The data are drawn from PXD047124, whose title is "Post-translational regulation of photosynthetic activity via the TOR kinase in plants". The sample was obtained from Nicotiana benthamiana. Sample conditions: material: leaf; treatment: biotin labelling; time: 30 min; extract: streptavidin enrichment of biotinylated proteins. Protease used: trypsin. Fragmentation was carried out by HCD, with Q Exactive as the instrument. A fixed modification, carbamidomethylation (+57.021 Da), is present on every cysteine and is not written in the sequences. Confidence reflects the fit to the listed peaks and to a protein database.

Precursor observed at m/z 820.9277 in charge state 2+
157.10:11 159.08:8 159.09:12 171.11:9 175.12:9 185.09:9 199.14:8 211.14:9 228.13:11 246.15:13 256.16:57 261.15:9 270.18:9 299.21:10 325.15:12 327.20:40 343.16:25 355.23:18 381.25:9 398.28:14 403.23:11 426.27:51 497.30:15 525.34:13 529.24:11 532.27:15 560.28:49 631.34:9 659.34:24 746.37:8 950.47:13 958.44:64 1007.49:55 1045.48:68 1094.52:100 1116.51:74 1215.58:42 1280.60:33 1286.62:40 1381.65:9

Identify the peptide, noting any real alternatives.
GVVVAVASPDDVEAANK 99%

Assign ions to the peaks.
261.15 is y2, 403.23 is y4, 532.27 is y5, 631.34 is y6, 746.37 is y7, 958.44 is y9, 1045.48 is y10, 1116.51 is y11, 1215.58 is y12, 1286.62 is y13, 157.10 is b2, 256.16 is b3, 355.23 is b4, 426.27 is b5, 525.34 is b6, 159.08 is internal AS, 171.11 is internal VA, 185.09 is internal SP, 199.14 is internal VV, 270.18 is internal VVA